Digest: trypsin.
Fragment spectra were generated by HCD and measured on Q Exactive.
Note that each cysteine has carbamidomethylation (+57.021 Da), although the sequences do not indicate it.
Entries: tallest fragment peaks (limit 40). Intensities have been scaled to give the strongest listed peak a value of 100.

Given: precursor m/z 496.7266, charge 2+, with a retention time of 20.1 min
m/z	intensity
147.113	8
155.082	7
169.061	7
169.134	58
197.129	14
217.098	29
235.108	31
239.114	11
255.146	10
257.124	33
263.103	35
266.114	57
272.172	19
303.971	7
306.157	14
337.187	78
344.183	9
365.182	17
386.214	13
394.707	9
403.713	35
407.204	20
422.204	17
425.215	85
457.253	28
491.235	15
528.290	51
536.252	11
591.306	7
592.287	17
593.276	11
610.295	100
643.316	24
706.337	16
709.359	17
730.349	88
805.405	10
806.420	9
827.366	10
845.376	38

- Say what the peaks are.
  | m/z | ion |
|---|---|
| 272.172 | y2 +PR |
| 386.214 | y3 +N |
| 457.253 | y4 +A |
| 528.290 | y5 +A |
| 643.316 | y6 +D |
| 730.349 | y7 +S |
| 845.376 | y8 +D |
| 263.103 | b2 +FD |
| 255.146 | y2-NH3 |
| 827.366 | y8-H2O |
| 235.108 | a2 |
| 257.124 | internal-AAN |

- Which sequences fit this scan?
  FDSDAANPR
Certainty: secure

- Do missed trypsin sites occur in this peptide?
  There are none.

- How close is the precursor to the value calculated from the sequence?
  The expected m/z is 496.7252, making the error +2.7 ppm.

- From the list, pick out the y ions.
  y2, y3, y4, y5, y6, y7 and y8.

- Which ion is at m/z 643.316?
  That peak, m/z 643.316, is y6: the last 6 residues (DAANPR), charge 1+.